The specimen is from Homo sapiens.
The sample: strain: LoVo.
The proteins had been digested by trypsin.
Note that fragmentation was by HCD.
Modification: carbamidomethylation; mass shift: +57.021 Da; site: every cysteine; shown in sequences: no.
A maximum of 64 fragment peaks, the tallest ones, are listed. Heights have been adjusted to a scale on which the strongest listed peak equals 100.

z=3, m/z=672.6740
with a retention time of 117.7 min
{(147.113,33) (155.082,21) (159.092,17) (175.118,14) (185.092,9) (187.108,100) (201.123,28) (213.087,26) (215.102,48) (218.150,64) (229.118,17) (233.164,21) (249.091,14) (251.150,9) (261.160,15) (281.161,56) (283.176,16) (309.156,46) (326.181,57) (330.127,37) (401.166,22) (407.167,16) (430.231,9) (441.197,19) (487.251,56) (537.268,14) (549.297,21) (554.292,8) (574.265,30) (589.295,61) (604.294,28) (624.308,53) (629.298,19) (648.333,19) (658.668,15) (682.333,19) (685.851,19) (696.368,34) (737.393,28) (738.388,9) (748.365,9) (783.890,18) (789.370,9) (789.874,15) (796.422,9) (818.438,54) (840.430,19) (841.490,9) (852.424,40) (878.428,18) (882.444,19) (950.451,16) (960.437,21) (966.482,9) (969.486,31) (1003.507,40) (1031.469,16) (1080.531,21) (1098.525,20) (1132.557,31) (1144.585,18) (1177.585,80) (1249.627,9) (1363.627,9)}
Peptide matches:
1. [Carbamyl]-GPKIDVDAPDIDIHGPDAK [0.98]
Formula: C87H138N24O31
Mass error: +2.1 ppm
Observed mass: 2015.000 Da
Annotation: 147.113 y1; 218.150 y2; 430.231 y4; 487.251 y5; 624.308 y6; 737.393 y7; 852.424 y8; 1080.531 y10; 1177.585 y11; 589.295 y11^2+; 682.333 y13^2+; 789.370 y15^2+; 326.181 b3; 554.292 b5; 201.123 y2-NH3; 309.156 b3-NH3; 155.082 b3-NH3^2+; 537.268 b5-NH3; 330.127 internal DVD; 401.166 internal DVDA; 407.167 internal HGPD; 441.197 internal PDID; 789.874 y15^2+ iso1